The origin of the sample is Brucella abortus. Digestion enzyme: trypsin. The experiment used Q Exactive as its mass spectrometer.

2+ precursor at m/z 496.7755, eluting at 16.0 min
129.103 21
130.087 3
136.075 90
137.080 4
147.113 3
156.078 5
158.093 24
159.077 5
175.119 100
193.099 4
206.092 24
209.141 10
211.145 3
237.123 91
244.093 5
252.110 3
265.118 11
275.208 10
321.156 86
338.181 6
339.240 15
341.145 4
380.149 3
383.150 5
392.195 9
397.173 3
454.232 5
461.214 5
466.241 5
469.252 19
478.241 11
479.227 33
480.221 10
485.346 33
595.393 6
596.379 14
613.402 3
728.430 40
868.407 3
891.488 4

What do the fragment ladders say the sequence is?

The precursor appears at m/z 496.7755 with charge 2+; its neutral mass is 991.536 Da.

y series, read from the C-terminus, beginning at water plus a proton (19.018):
y1 147.113: +128.095 = K
y2 275.208: +128.095 = K
y4 485.346: +210.138 = a gap consistent with L/I + P
y5 613.402: +128.056 = Q
y6 728.430: +115.028 = D
y7 891.488: +163.058 = Y
End of the y ladder to MH+: 101.06 = T

b-ion ladder, read starting at the N-terminus, from a single proton (1.007):
b2 265.118: +264.111 = a gap consistent with T + Y
b3 380.149: +115.031 = D

Partial sequence: TYDQ[210.138 Da]KK.

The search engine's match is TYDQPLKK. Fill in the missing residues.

PL weighs 210.137, for the gap of 210.138.
The whole peptide comes to 991.534 Da, against 991.536 measured.

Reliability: high, 99%
Ion assignments: 147.113 is y1 +K, 275.208 is y2 +K, 485.346 is y4 +PL, 613.402 is y5 +Q, 728.430 is y6 +D, 891.488 is y7 +Y, 265.118 is b2 +TY, 380.149 is b3 +D, 129.103 is y1-18, 130.087 is y1-17, 596.379 is y5-17, 237.123 is a2, 211.145 is int. PL, 244.093 is int. DQ, 339.240 is int. PLK, 341.145 is int. DQP, 454.232 is int. DQPL, 136.075 is immonium Y, 137.080 is immonium Y 13C